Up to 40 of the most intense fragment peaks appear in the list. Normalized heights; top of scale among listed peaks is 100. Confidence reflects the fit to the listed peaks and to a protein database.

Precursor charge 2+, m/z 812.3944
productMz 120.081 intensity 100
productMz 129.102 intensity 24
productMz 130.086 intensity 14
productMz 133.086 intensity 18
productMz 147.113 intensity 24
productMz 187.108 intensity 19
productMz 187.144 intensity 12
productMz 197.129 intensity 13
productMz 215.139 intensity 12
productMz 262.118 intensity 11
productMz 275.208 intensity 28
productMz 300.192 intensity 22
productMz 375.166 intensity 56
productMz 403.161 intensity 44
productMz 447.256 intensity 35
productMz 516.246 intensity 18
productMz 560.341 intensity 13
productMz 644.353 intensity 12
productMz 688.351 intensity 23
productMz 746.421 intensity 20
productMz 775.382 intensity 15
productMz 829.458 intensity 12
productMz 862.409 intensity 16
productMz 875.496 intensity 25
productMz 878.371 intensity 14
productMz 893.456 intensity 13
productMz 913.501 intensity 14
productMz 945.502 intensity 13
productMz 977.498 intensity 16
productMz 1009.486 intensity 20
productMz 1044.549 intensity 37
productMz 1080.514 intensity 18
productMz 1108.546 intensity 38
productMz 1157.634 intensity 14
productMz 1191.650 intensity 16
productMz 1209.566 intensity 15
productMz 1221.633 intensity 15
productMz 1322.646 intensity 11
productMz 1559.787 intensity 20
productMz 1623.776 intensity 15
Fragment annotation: 120.081 [immonium F], 375.166 [a4], 403.161 [b4], 1108.546 [y9], 1044.549 [y9-CH4SO], 447.256 [y4], 275.208 [y2], 147.113 [y1], 129.102 [y1-H2O], 746.421 [y6], 516.246 [b5], 1623.776 [p], 1221.633 [y10], 1157.634 [y10-CH4SO], 130.086 [y1-NH3], 878.371 [b8], 560.341 [y5], 893.456 [y7], 829.458 [y7-CH4SO]
Match: [-17.0265]-QSGFLSQM[+15.9949]WIGDKK
Chance of being right: 99%
Modified residues: cyclisation to pyroglutamate on the N-terminus and oxidation on M8 | Molecular formula: C73H110N18O22S | Matched intensity: 61% | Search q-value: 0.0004 | Organism: Escherichia coli | Precursor neutral mass: 1622.774 Da | Residues the ladder does not order: Q1-F4, S6-Q7, G11-D12

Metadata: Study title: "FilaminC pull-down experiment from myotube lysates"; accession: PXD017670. Species in the dataset: Homo sapiens and Mus musculus. Experimental condition: strain: C2 myotubes; material: myotube lysate pull-down eluate (gel band). Digestion protease: trypsin. For these measurements the instrument was Q Exactive. Where isotope peaks gave a fragment's charge, it was converted to its singly charged m/z.